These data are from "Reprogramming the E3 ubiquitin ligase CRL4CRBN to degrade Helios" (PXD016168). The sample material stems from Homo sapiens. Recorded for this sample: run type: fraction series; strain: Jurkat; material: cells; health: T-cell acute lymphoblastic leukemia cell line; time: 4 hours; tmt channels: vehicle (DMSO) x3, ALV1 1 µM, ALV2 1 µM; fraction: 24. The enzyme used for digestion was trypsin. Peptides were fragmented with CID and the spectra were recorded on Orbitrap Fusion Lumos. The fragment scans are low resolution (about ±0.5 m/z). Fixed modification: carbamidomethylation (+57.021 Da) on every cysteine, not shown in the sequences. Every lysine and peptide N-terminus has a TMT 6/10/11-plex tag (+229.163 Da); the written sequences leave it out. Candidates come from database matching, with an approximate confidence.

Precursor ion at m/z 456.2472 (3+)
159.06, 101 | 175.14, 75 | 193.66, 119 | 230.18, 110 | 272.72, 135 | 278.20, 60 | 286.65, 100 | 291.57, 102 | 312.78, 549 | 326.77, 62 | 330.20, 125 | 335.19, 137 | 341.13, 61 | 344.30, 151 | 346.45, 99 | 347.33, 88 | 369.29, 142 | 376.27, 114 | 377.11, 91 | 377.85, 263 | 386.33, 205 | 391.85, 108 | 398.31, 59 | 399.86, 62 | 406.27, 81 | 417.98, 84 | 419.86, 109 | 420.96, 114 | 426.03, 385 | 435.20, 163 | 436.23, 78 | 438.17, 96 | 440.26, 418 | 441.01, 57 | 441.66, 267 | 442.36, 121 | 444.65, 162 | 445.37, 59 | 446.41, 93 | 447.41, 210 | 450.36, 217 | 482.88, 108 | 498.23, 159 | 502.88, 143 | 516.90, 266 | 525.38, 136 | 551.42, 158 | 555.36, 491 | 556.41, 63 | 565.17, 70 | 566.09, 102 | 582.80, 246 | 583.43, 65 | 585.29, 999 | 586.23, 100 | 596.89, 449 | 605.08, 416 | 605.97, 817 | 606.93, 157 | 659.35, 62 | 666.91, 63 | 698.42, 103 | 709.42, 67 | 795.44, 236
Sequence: RWPISYCR (0.99)
Precursor mass error: +1.4 ppm; Share of listed intensity explained: 34%; Bonds covered: 7 of 7; Protein match: Saccharopine dehydrogenase-like oxidoreductase (SCCPDH, Q8NBX0); Location: 232-239; Protein's organism: Homo sapiens; Observed mass: 1365.720 Da; Order not shown by the fragments: none
Ions assigned: 585.29 -> y4, 555.36 -> b2-NH3, 596.89 -> b7^2+, 516.90 -> b6^2+, 795.44 -> y6, 450.36 -> p-H2O^3+, 386.33 -> b1, 498.23 -> y3, 335.19 -> y2, 193.66 -> b1^2+, 391.85 -> b4^2+, 698.42 -> y5, 159.06 -> W immonium, 586.23 -> y4 iso1, 175.14 -> y1, 556.41 -> b2-NH3 iso1, 398.31 -> y6^2+